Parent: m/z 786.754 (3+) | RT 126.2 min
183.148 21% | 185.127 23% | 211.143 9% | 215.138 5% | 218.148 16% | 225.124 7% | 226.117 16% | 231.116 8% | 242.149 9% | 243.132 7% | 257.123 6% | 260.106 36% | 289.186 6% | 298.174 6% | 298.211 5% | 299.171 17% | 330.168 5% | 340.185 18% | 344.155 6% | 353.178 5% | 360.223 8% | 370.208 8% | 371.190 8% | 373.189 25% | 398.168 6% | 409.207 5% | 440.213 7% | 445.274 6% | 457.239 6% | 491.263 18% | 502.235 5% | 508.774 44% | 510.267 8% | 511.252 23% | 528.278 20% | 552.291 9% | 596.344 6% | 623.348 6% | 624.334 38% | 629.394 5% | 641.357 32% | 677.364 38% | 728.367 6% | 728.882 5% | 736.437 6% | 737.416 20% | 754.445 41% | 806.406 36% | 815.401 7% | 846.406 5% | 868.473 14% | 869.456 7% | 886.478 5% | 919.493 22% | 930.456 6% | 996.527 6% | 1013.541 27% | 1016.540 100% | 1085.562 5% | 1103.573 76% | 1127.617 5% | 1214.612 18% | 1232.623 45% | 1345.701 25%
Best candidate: IANASALLMQLESPLESVMAAAK
P(correct): 99%
Modified residues: none
Chemical formula: C102H176N26O33S2
Monoisotopic mass: 2357.2335 Da
Bond coverage: 18 of 22
From protein: Ribokinase (rbsK, P0A9J7)
Location: 132-154
Precursor neutral mass: 2357.240 Da
Order not fixed by the main ion series: I1-A2, M9-Q10, S17-V18, A22-K23
Fragment assignments: 218.148: y2+, 289.186: y3+, 360.223: y4+, 491.263: y5+, 677.364: y7+, 806.406: y8+, 919.493: y9+, 1016.540: y10+, 508.774: y10++, 1103.573: y11+, 552.291: y11++, 1232.623: y12+, 1345.701: y13+, 185.127: b2+, 299.171: b3+, 370.208: b4+, 457.239: b5+, 528.278: b6+, 641.357: b7+, 754.445: b8+, 1013.541: b10+, 1085.562: y11-H2O+, 1214.612: y12-H2O+, 353.178: b4-NH3+, 440.213: b5-NH3+, 510.267: b6-H2O+, 511.252: b6-NH3+, 623.348: b7-H2O+, 624.334: b7-NH3+, 736.437: b8-H2O+, 737.416: b8-NH3+, 183.148: PL-CO internal, 211.143: PL internal, 215.138: LE-CO internal, 225.124: LE-H2O internal, 231.116: VM internal, 242.149: QL internal, 243.132: LE internal, 257.123: ANA internal, 260.106: MQ internal, 298.174: SPL internal, 298.211: ALL internal, 330.168: LES internal, 340.185: PLE internal, 344.155: ANAS internal, 371.190: QLE internal, 373.189: LMQ internal, 502.235: MQLE internal

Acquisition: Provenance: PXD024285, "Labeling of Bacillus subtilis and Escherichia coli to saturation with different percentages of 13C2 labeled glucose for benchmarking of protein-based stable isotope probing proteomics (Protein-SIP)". Organisms in this study: Escherichia coli and Bacillus subtilis subsp. subtilis 6051-HGW. The sample: strain: K12; material: cells; medium: M9 minimal medium with glucose; treatment: glucose-2-13C labeling; dose: 0% 13C2 glucose (natural abundance). The peptides come from proteins digested with trypsin. Instrument used: Q Exactive Plus. Fragmentation used: HCD.